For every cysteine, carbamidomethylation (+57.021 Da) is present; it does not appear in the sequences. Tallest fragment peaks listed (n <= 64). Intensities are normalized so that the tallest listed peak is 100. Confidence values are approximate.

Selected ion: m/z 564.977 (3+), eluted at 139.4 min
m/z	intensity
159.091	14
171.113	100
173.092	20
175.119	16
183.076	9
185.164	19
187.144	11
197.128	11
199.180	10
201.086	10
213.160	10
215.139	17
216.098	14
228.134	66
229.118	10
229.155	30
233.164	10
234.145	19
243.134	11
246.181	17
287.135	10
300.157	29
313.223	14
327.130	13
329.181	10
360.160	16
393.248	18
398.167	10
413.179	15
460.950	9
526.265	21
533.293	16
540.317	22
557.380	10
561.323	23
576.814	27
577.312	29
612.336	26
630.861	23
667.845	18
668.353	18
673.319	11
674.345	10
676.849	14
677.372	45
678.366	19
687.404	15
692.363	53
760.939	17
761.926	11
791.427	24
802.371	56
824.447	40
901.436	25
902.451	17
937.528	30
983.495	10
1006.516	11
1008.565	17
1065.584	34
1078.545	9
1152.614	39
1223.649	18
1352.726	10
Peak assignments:
246.181 y2
393.248 y3
197.128 y3²⁺
540.317 y4
677.372 y5
824.447 y6
937.528 y7
1008.565 y8
1065.584 y9
533.293 y9²⁺
1152.614 y10
576.814 y10²⁺
1223.649 y11
612.336 y11²⁺
676.849 y12²⁺
171.113 b2
228.134 b3
229.155 y2-NH3
667.845 y12-H2O²⁺
173.092 internal-EA-CO
183.076 internal-EA-H2O
201.086 internal-EA
215.139 internal-LE-CO
216.098 internal-ASG
243.134 internal-LE
287.135 internal-ASGA
300.157 internal-GLE
329.181 internal-SGAL
577.312 y10²⁺+i
Putative peptide: GLGLEASGALFHFFVK [secure]
Modifications: none | Calculated mass: 1691.9035 Da | Matched intensity: 56% | Bond coverage: 13 of 15 | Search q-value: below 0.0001 | Source protein: NADH oxidase (nox, O67007)
Further peaks fit a co-eluting peptide: SSTHIFEVVMDLVSK (3+, m/z 564.63): y2 234.145, b4 413.179, b5 526.265, y5 561.323, y6 692.363, y7 791.427, b7 802.371, b8 901.436

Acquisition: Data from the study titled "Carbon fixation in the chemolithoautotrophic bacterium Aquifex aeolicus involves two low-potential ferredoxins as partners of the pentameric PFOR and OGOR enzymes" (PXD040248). The material is from Aquifex aeolicus. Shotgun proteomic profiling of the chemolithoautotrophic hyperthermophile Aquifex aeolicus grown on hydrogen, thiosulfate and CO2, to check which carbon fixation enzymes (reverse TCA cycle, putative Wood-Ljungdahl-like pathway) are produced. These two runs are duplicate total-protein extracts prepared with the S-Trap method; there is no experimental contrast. The sample: strain: VF5; material: cells; medium: SME mineral medium with thiosulfate under H2/CO2; time: late exponential phase; extract: total protein extract (5% SDS), S-Trap digestion. Proteins were proteolysed with trypsin. For these measurements the instrument was Q Exactive and fragmentation was done by HCD.